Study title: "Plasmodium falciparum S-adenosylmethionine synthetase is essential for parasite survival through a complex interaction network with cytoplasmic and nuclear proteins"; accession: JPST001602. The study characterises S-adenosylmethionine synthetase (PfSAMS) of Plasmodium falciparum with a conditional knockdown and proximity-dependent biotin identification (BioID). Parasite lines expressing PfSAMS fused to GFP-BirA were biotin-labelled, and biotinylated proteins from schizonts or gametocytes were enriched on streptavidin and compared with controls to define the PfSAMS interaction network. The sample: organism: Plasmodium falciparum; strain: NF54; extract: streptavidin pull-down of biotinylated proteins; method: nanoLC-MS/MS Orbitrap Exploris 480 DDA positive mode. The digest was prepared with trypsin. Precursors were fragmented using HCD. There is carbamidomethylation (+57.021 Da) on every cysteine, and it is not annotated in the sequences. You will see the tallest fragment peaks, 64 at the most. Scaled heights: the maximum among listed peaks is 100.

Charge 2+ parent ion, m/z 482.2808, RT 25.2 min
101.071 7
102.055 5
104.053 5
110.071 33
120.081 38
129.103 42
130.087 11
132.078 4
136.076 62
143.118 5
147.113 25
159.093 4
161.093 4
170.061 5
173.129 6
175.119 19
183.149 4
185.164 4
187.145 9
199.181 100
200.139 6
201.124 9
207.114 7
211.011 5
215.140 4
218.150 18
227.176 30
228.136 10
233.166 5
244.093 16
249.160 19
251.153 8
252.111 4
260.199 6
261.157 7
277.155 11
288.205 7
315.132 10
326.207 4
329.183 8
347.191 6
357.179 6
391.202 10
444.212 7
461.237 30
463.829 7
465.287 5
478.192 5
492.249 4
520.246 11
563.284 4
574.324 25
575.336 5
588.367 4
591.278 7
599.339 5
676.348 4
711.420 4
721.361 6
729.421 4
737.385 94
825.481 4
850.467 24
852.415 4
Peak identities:
147.113 → y1
218.150 → y2
347.191 → y3
461.237 → y4
574.324 → y5
737.385 → y6
850.467 → y7
227.176 → b2
129.103 → y1-H2O
130.087 → y1-NH3
200.139 → y2-H2O
201.124 → y2-NH3
329.183 → y3-H2O
444.212 → y4-NH3
199.181 → a2
228.136 → internal IN
244.093 → internal NE
249.160 → internal LY-CO
277.155 → internal LY
315.132 → internal NEA
357.179 → internal INE
102.055 → imm. E
136.076 → imm. Y
Peptide: LLYINEAK
Match confidence: 0.99
Elemental formula: C45H74N10O13 | Mass error: +3.5 ppm | Share of listed intensity explained: 66% | Backbone bonds with an ion: 7 of 7 | Precursor neutral mass: 962.547 Da | Order not fixed by the main ion series: none